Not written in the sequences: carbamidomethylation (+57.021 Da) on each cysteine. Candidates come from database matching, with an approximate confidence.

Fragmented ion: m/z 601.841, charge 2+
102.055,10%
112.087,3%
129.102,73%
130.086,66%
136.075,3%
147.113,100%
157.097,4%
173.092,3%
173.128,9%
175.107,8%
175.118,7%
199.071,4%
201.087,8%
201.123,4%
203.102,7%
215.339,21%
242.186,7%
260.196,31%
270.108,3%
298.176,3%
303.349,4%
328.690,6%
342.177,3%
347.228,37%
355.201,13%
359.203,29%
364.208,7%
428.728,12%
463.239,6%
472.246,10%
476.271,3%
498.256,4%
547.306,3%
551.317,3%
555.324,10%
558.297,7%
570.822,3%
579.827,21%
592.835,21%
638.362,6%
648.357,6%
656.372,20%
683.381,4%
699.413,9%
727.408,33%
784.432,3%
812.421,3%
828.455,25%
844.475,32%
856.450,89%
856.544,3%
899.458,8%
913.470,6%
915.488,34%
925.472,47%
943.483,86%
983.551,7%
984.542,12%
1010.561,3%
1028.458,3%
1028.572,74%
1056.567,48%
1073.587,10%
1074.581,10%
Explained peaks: none made
Match: no confident match

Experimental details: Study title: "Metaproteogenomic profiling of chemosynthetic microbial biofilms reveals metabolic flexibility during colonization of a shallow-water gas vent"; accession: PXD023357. Sample details: organism: microbial mat metagenome (Epsilon- and Gammaproteobacteria); material: filamentous microbial biofilm; setting: shallow-water marine gas vent, about 3 m depth; extract: total protein, Laemmli buffer and urea, in-gel trypsin digest; method: label-free nanoLC-MS/MS, C18, Q Exactive HF, data-dependent acquisition. Protein cleavage by trypsin.